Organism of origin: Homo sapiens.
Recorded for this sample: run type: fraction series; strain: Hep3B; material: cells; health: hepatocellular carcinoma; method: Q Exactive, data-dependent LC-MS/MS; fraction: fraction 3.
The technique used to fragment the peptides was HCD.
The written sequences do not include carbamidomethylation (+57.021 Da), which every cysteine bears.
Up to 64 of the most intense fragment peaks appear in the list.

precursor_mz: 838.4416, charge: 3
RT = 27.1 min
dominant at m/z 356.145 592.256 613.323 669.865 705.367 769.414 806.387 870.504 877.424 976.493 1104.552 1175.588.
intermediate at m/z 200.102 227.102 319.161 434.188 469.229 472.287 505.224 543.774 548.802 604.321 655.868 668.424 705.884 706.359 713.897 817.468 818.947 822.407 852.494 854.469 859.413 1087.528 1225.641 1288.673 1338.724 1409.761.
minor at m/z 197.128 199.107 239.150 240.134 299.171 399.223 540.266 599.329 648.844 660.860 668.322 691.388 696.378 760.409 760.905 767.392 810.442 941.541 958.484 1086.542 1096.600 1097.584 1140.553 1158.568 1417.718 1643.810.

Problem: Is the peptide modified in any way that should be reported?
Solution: Yes, specifically deamidation on N21.

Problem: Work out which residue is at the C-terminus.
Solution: Lysine, written K.

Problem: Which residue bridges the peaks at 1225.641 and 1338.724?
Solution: Observed difference: 113.083. Matching residue: leucine or isoleucine (L/I). Residue mass: 113.084.

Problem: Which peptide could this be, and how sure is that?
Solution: KQSKPVTTPEEIAQVATISAN[Deamidated]GDK [firm, 99%]

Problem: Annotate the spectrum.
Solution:
* 197.13 = int. PV
* 199.11 = int. TP
* 200.10 = int. AQ
* 227.10 = int. PE
* 239.15 = b2-18
* 240.13 = b2-17
* 299.17 = int. AQV
* 319.16 = y3
* 356.15 = int. PEE
* 399.22 = int. PVTT
* 434.19 = y4
* 469.23 = int. PEEI
* 472.29 = b4
* 505.22 = y5
* 540.27 = int. PEEIA
* 543.77 = y11-18^2
* 548.80 = b10^2
* 592.26 = y6
* 604.32 = b11-18^2
* 613.32 = b11^2
* 660.86 = b12-18^2
* 668.32 = int. PEEIAQ
* 669.87 = b12^2
* 696.38 = b13-18^2
* 760.41 = b14-18^2
* 760.91 = b14-17^2
* 769.41 = b14^2
* 806.39 = y8
* 810.44 = b15-17^2
* 818.95 = b15^2
* 822.41 = y16^2
* 852.49 = b8-18
* 854.47 = b16^2
* 859.41 = y9-18
* 870.50 = b8
* 877.42 = y9
* 958.48 = y10-18
* 976.49 = y10
* 1086.54 = y11-18
* 1087.53 = y11-17
* 1096.60 = b10
* 1104.55 = y11
* 1158.57 = y12-17
* 1175.59 = y12
* 1225.64 = b11
* 1288.67 = y13
* 1338.72 = b12
* 1409.76 = b13
* 1417.72 = y14
* 1643.81 = y16

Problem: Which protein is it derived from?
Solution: 60 kDa heat shock protein, mitochondrial (HSPD1, P10809), residues 157 to 180.

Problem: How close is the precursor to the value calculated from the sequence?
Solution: The mass error is +0.4 ppm, as the calculated m/z is 838.4413.

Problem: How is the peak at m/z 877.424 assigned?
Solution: The peak at m/z 877.424 is the ion y9, which here means the last 9 residues (ATISANGDK), charge 1+.